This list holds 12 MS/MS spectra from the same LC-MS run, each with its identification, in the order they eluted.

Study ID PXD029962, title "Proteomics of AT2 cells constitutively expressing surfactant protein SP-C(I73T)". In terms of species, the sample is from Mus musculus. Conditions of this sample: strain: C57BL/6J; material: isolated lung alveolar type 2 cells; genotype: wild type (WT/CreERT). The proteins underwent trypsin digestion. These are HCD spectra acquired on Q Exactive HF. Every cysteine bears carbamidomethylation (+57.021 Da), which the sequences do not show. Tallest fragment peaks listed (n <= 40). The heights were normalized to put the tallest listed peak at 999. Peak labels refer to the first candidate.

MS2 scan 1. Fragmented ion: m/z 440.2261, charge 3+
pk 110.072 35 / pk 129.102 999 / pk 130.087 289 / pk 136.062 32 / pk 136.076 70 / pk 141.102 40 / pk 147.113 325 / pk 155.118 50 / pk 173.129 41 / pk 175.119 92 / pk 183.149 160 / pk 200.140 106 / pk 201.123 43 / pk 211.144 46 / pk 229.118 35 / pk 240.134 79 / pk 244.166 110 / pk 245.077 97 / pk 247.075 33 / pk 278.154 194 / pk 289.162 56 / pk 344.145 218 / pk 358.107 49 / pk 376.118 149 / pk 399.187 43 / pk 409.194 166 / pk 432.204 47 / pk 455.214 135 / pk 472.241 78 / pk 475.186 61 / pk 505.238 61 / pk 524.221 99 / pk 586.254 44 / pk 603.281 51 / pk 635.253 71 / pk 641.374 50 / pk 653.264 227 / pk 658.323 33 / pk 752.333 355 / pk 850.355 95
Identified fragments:
200.140  a2
850.355  y7
175.119  y1
505.238  y4
289.162  y2
Shortlist:
1. NILKSEESENR [good, 85%]
2. YGPPSRRSENR [speculative, 5%]
Error: +3.0 ppm; Cleavages seen: 4 of 10; Protein's organism: Mus musculus

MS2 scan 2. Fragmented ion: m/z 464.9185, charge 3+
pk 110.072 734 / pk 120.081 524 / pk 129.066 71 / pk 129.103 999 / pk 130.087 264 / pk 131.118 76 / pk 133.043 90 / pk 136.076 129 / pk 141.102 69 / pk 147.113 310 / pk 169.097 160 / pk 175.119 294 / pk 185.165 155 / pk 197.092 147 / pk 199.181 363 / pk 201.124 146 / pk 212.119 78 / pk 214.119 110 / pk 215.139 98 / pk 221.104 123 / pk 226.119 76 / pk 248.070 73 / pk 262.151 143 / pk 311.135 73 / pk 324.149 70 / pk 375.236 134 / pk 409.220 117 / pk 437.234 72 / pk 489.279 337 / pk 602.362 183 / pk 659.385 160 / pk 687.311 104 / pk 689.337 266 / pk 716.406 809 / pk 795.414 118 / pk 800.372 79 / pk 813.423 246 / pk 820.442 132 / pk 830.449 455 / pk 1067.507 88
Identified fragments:
129.103  y1-18
199.181  a2
147.113  y1
130.087  y1-17
820.442  y7
133.043  imm. C(cam)
1067.507  y9
Shortlist:
1. LIVSCSEDKTIK [good, 90%]
Error: +0.5 ppm; Cleavages seen: 3 of 11; Protein's organism: Mus musculus

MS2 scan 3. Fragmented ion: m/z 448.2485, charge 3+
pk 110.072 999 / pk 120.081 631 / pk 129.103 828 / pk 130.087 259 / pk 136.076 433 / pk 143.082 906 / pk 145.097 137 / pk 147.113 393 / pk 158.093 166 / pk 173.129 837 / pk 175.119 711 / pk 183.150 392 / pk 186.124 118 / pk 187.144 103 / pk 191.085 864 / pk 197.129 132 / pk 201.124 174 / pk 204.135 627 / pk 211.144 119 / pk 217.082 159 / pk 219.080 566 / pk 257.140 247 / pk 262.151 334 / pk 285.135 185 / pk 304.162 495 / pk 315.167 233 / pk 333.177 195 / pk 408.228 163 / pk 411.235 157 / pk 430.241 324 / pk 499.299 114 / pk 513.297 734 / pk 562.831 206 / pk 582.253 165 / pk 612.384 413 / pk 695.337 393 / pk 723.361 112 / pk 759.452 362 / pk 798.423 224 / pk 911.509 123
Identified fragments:
191.085  a2
513.297  y9^2+
175.119  y1
219.080  b2
430.241  y4
798.423  y7-17
562.831  y10^2+
158.093  y1-17
408.228  y7^2+
911.509  y8-17
499.299  internal LTQR
Shortlist:
1. SMVPLTQRPGTR [good, 90%]
Error: +3.7 ppm; Cleavages seen: 5 of 11; Protein's organism: Mus musculus

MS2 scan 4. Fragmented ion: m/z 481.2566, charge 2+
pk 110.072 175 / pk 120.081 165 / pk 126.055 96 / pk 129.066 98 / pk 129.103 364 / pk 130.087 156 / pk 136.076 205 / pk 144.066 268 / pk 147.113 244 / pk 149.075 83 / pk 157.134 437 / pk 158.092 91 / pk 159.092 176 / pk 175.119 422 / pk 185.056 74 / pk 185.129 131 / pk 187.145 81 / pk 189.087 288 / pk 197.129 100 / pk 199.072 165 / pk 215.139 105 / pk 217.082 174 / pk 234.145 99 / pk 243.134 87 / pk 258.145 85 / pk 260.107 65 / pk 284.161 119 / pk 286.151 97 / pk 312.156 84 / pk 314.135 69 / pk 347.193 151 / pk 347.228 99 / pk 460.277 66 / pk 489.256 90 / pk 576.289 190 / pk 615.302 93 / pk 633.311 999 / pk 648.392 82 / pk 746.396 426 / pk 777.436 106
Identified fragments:
129.103  y1-18
147.113  y1
130.087  y1-17
347.193  y3
258.145  y2-18
460.277  y4
260.107  b2
Shortlist:
1. MQELLAEK [good, 90%]
Error: +3.8 ppm; Cleavages seen: 4 of 7; Protein's organism: Mus musculus

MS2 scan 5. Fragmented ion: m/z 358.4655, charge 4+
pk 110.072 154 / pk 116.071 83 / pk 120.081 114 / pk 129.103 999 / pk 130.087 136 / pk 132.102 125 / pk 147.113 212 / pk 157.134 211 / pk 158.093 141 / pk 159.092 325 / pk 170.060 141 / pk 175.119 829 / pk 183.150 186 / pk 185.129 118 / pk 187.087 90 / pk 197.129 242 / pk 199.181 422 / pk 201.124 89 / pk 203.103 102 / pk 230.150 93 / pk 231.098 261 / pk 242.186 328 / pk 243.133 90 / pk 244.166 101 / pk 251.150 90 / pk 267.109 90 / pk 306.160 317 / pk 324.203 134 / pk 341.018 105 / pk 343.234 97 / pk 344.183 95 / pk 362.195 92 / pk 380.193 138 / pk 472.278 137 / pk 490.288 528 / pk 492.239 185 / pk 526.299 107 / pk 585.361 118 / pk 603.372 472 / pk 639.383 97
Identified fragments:
129.103  y1-18
242.186  b2
147.113  y1
110.072  imm. H
130.087  y1-17
526.299  y4
639.383  y5
Shortlist:
1. LKQDPPIIHELK [good, 90%]
Error: +2.5 ppm; Cleavages seen: 4 of 11; Protein's organism: Mus musculus

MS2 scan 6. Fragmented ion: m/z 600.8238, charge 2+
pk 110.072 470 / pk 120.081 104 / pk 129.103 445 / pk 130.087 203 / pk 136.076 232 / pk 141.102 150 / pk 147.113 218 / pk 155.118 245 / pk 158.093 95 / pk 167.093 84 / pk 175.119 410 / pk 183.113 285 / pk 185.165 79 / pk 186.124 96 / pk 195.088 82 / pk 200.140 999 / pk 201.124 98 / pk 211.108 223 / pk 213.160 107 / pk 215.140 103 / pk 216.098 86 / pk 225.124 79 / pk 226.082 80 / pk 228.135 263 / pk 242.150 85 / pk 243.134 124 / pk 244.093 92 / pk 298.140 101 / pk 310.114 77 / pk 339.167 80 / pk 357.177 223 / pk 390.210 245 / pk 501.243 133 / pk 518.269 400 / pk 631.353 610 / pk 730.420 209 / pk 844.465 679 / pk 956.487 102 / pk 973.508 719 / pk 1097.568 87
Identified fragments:
200.140  a2
973.508  y8
844.465  y7
631.353  y5
175.119  y1
518.269  y4
228.135  b2
390.210  y3
357.177  b3
211.108  b2-17
730.420  y6
501.243  y4-17
243.134  internal LE
213.160  internal VI
215.140  internal LE-28
956.487  y8-17
158.093  y1-17
244.093  internal EN
216.098  internal QS
242.150  internal IQ
226.082  internal EN-18
339.167  b3-18
225.124  internal LE-18
185.165  internal VI-28
Shortlist:
1. NLENVIQSQR [firm, 99%]
Error: +6.0 ppm; Cleavages seen: 7 of 9; Protein's organism: Mus musculus

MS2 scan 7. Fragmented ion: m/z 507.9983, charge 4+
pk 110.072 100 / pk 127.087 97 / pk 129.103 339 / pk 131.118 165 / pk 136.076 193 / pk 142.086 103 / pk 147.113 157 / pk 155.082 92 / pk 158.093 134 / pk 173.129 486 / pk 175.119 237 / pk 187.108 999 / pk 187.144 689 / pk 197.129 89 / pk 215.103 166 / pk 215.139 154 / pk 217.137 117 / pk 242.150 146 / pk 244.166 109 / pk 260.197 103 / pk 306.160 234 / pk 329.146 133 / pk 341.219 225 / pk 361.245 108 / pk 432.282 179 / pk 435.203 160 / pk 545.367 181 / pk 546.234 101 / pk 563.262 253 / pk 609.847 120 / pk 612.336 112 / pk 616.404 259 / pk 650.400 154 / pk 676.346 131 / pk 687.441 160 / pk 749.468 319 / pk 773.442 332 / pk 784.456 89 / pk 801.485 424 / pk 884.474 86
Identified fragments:
187.144  a2
563.262  y4
175.119  y1
306.160  y2
435.203  y3
215.139  b2
158.093  y1-17
329.146  internal EAQ
676.346  y5
546.234  y4-17
110.072  imm. H
197.129  b2-18
Shortlist:
1. TLEDEAKTHEAQIQEMR [good, 90%]
Error: +2.9 ppm; Cleavages seen: 6 of 16; Protein's organism: Mus musculus

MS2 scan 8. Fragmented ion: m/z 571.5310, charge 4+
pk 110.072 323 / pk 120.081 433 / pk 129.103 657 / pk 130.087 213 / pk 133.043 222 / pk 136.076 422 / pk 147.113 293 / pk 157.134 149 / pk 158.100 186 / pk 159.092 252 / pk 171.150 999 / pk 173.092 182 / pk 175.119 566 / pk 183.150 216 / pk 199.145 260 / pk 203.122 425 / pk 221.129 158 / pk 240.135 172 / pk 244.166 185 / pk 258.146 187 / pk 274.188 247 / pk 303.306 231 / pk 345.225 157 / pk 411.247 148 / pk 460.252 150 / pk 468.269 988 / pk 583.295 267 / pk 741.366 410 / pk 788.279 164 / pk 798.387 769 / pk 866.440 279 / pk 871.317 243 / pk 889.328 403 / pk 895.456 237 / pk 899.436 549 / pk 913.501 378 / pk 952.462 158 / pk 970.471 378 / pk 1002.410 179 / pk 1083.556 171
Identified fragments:
171.150  a2
468.269  y4
798.387  y8
175.119  y1
899.436  y9
120.081  imm. F
741.366  y7
970.471  y10
110.072  imm. H
583.295  y5
199.145  b2
274.188  y2
133.043  imm. C(cam)
173.092  internal AT
1083.556  y11
952.462  y10-18
411.247  y3
Shortlist:
1. VVCFNHDNTLLATGGTDGHVR [firm, 99%]
Error: +3.8 ppm; Cleavages seen: 11 of 20; Protein's organism: Mus musculus

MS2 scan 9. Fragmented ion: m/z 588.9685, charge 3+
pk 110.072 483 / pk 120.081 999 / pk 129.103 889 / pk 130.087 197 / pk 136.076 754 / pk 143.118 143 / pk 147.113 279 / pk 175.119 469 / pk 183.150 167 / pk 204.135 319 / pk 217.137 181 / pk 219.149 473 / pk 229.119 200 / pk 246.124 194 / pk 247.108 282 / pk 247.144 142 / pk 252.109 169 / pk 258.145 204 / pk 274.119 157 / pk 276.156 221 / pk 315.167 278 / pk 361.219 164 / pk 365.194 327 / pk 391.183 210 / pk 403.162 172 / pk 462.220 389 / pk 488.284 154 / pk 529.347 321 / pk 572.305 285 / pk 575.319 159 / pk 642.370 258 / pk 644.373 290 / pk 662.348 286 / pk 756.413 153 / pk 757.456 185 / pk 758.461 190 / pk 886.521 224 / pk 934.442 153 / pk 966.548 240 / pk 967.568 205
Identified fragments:
120.081  imm. F
129.103  y1-18
136.076  imm. Y
110.072  imm. H
219.149  a2
365.194  internal INH
204.135  y2
662.348  y7
147.113  y1
130.087  y1-17
575.319  y6
488.284  y5
247.144  b2
Shortlist:
1. VFINHLDTYSSGNIGK [good, 90%]
Error: -0.3 ppm; Cleavages seen: 6 of 15; Protein's organism: Mus musculus

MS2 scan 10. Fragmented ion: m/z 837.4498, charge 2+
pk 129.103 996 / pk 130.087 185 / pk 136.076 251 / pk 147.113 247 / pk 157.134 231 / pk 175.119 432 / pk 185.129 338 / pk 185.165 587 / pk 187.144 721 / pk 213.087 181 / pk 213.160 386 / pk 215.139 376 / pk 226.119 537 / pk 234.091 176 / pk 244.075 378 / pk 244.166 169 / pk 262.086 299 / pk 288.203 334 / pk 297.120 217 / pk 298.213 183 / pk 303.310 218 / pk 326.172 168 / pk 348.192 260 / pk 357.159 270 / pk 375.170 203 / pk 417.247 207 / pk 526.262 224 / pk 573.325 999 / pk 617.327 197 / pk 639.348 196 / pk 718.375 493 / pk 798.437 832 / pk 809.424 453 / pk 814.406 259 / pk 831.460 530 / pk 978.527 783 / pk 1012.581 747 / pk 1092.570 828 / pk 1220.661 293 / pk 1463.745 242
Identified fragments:
129.103  y1-18
1012.581  y9
244.075  b2-18
262.086  b2
357.159  b3-18
147.113  y1
375.170  b3
130.087  y1-17
234.091  a2
Shortlist:
1. CTLTSVPQTQALLNK [good, 90%]
Error: +1.9 ppm; Cleavages seen: 4 of 14; Protein's organism: Mus musculus

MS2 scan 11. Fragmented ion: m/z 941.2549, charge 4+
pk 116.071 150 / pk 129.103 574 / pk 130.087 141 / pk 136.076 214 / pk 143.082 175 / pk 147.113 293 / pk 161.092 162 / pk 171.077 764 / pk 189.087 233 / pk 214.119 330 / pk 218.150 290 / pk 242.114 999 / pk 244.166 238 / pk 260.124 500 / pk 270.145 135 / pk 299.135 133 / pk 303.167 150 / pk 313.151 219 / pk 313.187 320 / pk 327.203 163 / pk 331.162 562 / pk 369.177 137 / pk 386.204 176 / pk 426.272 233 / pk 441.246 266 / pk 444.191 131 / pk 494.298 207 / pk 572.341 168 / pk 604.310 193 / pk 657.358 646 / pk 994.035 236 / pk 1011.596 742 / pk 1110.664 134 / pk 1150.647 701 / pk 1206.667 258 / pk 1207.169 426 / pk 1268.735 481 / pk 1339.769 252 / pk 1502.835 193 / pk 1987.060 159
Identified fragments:
242.114  b3-18
171.077  b2-18
1011.596  y10
129.103  y1-18
331.162  b4
260.124  b3
1268.735  y13
1207.169  y24^2+ 13C
313.187  internal PSK
147.113  y1
218.150  y2
1206.667  y24^2+
1339.769  y14
994.035  y20^2+
189.087  b2
426.272  internal PSKL
313.151  b4-18
136.076  imm. Y
1502.835  y15
143.082  internal AA
572.341  y6
327.203  y7-18^2+
161.092  a2
1987.060  y20
303.167  a4
130.087  y1-17
270.145  internal TAP
1110.664  y11
299.135  internal PSN
444.191  b5-18
Shortlist:
1. STAAMTSTVLTNTAPSKLPSNSVYAGTVPSRVPASVAK [good, 90%]
Error: +6.3 ppm; Cleavages seen: 13 of 37; Protein's organism: Mus musculus

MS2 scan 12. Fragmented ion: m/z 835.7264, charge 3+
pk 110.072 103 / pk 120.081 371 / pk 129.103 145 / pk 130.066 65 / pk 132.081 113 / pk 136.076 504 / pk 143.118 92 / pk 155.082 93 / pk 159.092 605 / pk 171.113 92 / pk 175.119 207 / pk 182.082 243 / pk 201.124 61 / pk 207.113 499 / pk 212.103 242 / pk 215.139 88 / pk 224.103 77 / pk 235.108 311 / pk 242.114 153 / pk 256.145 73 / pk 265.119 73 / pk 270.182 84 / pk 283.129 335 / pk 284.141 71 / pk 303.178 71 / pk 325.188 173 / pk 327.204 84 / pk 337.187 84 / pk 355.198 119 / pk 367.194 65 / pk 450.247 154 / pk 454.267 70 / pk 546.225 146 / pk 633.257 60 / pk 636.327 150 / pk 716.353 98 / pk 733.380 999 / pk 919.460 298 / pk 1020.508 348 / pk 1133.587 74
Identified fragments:
733.380  y5
159.092  imm. W
136.076  imm. Y
207.113  a2
120.081  imm. F
1020.508  y7
235.108  b2
919.460  y6
175.119  y1
450.247  y3
636.327  y4
546.225  internal PSM[+15.9949]VD
716.353  y5-17
171.113  internal LG
143.118  internal LG-28
215.139  internal LT
1133.587  y8
256.145  internal WP-28
303.178  y2
284.141  internal WP
367.194  y5^2+
Shortlist:
1. SFLGGDSPSM[+15.9949]VDYLTWPWFQR [good, 90%]
Error: +4.1 ppm; Cleavages seen: 9 of 20; Protein's organism: Mus musculus